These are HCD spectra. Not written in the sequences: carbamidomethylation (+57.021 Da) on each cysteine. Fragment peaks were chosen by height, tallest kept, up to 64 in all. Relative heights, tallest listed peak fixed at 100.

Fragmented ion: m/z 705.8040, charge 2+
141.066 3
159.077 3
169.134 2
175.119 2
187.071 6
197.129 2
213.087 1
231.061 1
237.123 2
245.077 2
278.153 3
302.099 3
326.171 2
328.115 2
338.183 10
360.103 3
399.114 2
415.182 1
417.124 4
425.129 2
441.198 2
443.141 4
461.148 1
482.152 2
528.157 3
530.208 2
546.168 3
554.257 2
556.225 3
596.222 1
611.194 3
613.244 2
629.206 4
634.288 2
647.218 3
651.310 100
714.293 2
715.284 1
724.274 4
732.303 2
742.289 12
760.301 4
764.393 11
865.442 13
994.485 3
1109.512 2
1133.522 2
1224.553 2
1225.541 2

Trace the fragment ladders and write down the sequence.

Precursor m/z = 705.8040, charge = 2+, neutral mass = 1409.593 Da.

y series from the C-terminal end, starting value H2O + H+ (19.018):
y1 175.119: +156.101 = R
y2 338.183: +163.064 = Y
y4 554.257: +216.074 = a mass that would fit D + T, or E + S
y5 651.310: +97.053 = P
y6 764.393: +113.083 = L/I
y7 865.442: +101.049 = T
y8 994.485: +129.043 = E
y9 1109.512: +115.027 = D
Beyond the last y ion, up to the whole peptide (MH+): 301.09 = a mass that would fit D + W

Series: b; read from: N-terminus; start: a proton (1.007):
b? 187.071: +186.064 = a mass that would fit W, or A + D, or E + G
b? 302.099: +115.028 = D
b? 417.124: +115.025 = D
b? 546.168: +129.044 = E
b? 647.218: +101.050 = T
b? 760.301: +113.083 = L/I

Sequence with mass gaps: [gap 186.064]DDETLP[gap 216.074]YR. L is written for L/I.

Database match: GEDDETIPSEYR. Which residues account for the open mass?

GE accounts for the 186.064 gap (calc. 186.064).
SE accounts for the 216.074 gap (calc. 216.075).
The whole peptide comes to 1409.595 Da, against 1409.593 measured.

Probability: 99%
What each peak is: a2 at 159.077 | y1 at 175.119 | b2 at 187.071 | int(DD) at 231.061 | int(ED) at 245.077 | b3 at 302.099 | y2 at 338.183 | int(EDD) at 360.103 | b4-H2O at 399.114 | b4 at 417.124 | b5-H2O at 528.157 | b5 at 546.168 | y4 at 554.257 | b6-H2O at 629.206 | y5-NH3 at 634.288 | b6 at 647.218 | y5 at 651.310 | a7 at 732.303 | b7-H2O at 742.289 | b7 at 760.301 | y6 at 764.393 | y7 at 865.442 | y8 at 994.485 | y9 at 1109.512